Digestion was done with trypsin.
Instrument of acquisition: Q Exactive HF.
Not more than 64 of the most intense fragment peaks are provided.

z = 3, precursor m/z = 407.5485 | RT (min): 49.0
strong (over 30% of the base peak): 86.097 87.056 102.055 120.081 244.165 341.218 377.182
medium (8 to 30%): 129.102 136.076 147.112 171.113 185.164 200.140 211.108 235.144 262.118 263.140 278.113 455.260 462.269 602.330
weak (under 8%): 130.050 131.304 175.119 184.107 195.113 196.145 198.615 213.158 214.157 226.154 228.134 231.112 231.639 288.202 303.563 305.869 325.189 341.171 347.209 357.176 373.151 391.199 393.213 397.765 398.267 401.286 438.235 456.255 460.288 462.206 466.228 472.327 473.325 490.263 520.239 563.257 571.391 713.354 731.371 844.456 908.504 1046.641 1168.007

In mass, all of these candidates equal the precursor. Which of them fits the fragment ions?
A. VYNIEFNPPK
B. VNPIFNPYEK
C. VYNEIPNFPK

Answer: A

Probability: 0.99
Ions assigned: immonium L/I at 86.097; immonium N at 87.056; immonium E at 102.055; immonium F at 120.081; y1-H2O at 129.102; immonium Y at 136.076; y1 at 147.112; y3²⁺ at 171.113; internal-PP at 195.113; y2-H2O at 226.154; y4²⁺ at 228.134; a2 at 235.144; y2 at 244.165; internal-FN at 262.118; b2 at 263.140; internal-YN at 278.113; y3 at 341.218; internal-NIE at 357.176; b3 at 377.182; internal-YNI at 391.199; y4-NH3 at 438.235; y4 at 455.260; a4 at 462.269; b4 at 490.263; internal-YNIE at 520.239; y5 at 602.330; y6-H2O at 713.354; y6 at 731.371; y7 at 844.456